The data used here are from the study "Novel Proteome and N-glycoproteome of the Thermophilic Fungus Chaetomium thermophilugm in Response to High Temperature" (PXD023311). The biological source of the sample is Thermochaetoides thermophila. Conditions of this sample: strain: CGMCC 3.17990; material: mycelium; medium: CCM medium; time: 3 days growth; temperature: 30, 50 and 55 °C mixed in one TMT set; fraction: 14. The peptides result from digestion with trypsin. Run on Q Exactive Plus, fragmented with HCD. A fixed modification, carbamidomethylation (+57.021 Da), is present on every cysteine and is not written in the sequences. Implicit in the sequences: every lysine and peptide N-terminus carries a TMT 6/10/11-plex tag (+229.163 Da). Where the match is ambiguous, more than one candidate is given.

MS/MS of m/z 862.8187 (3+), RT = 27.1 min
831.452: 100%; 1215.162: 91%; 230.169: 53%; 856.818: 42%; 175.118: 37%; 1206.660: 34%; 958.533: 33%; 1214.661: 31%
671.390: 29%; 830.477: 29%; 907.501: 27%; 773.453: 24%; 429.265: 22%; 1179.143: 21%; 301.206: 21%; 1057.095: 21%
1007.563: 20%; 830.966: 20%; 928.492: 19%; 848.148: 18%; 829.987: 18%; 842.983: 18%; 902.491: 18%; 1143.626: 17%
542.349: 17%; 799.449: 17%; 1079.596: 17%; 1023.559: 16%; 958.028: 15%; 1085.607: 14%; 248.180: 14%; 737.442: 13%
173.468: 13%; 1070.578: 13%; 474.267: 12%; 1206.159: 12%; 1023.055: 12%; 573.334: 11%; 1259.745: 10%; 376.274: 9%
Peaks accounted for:
230.169 → whole tag
856.818 → prec-H2O 3+
175.118 → y1
1206.660 → b18 2+
958.533 → y15 2+
671.390 → b4
907.501 → b12 2+
773.453 → y7
429.265 → b2
301.206 → b1
1057.095 → b15 2+
1007.563 → b14 2+
928.492 → b6
829.987 → y13 2+
842.983 → b11 2+
902.491 → y8
1143.626 → y18 2+
542.349 → b3
799.449 → b5
1079.596 → y17 2+
1023.559 → y16 2+ M+1
958.028 → b13 2+
1085.607 → b16 2+
737.442 → y11 2+
474.267 → y4
1023.055 → y16 2+
573.334 → y5
1259.745 → y9
Best match: AQLEQENATLKETVVGLER (very high)
Molecular formula: C106[13C]8H194N28[15N]2O37; Precursor mass error: -3.4 ppm; Explained intensity: 62%; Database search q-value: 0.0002; Species: Chaetomium thermophilum; Precursor neutral mass: 2585.434 Da